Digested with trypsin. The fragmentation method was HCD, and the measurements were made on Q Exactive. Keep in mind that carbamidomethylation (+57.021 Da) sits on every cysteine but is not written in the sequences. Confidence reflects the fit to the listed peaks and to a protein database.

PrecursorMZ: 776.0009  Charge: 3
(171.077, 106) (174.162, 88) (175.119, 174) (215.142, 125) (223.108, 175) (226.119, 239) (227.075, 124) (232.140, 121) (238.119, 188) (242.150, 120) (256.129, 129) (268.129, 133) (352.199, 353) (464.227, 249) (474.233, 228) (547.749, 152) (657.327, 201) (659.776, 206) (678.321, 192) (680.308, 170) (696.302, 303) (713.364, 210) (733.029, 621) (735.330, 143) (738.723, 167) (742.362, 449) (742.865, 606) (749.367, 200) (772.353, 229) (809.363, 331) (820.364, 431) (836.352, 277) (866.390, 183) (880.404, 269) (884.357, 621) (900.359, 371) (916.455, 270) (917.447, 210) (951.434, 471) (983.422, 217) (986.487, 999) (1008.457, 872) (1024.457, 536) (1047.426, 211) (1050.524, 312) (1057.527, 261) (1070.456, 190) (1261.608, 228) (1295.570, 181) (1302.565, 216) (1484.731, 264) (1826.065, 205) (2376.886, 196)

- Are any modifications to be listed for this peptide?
  Modified: yes (oxidation on M16 and oxidation on M20).

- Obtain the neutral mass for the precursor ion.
  The expression (m/z − 1.00728) × 3 evaluates to 2324.981 Da.

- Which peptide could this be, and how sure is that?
  TLHPDNMAAGPASYGM[Oxidation]TDTM[Oxidation]GR
Confidence: fairly confident
Close rivals: TLHPDNMAAGP[Oxidation]ASYGM[Oxidation]TDTMGR [doubtful]
The site of the modification is ambiguous.

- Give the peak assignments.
  175.119 y1 | 215.142 b2 | 226.119 AGP internal | 232.140 y2 | 238.119 PAS-H2O internal | 256.129 PAS internal | 352.199 b3 | 659.776 y12++ | 678.321 b6 | 696.302 y6 | 809.363 b7 | 866.390 b17++ | 880.404 b8 | 900.359 y8 | 951.434 b9 | 1008.457 b10 | 1047.426 y20-H2O++

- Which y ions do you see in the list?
  y1, y2, y6, y8 and y12.

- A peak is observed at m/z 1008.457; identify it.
  m/z 1008.457: b10, the first 10 residues (TLHPDNMAAG), charge 1+.

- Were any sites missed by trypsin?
  None present.

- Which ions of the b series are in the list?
  b2, b3, b6, b7, b8, b9, b10 and b17.